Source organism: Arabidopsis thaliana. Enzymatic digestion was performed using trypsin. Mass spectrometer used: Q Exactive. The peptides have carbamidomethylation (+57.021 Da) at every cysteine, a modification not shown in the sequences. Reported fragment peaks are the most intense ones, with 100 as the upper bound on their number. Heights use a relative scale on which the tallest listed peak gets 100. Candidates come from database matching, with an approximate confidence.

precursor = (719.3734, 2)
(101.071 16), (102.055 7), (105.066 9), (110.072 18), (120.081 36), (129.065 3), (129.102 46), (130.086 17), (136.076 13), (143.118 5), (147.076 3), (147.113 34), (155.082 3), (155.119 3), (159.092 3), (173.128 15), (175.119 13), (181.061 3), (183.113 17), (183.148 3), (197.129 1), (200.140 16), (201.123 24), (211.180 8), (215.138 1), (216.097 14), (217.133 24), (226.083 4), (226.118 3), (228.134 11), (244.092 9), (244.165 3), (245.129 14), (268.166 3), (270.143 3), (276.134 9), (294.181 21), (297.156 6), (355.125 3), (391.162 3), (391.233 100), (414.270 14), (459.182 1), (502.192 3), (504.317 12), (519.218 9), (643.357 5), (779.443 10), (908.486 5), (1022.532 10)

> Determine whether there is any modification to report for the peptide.
None to report.

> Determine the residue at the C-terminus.
Lysine, K.

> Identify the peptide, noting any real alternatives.
ISSQNEFQIPFK
Assignment confidence: 0.99
Could also be: none

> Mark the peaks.
147.113 → y1
294.181 → y2
391.233 → y3
504.317 → y4
779.443 → y6
908.486 → y7
1022.532 → y8
201.123 → b2
129.102 → y1-H2O
130.086 → y1-NH3
183.113 → b2-H2O
270.143 → b3-H2O
173.128 → a2
216.097 → int. SQ
217.133 → int. PF-CO
226.083 → int. NE-H2O
244.092 → int. NE
245.129 → int. PF
276.134 → int. FQ
391.162 → int. NEF
459.182 → int. SQNE
519.218 → int. QNEF
101.071 → immonium Q
102.055 → immonium E
120.081 → immonium F

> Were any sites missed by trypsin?
None.

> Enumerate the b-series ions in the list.
b2.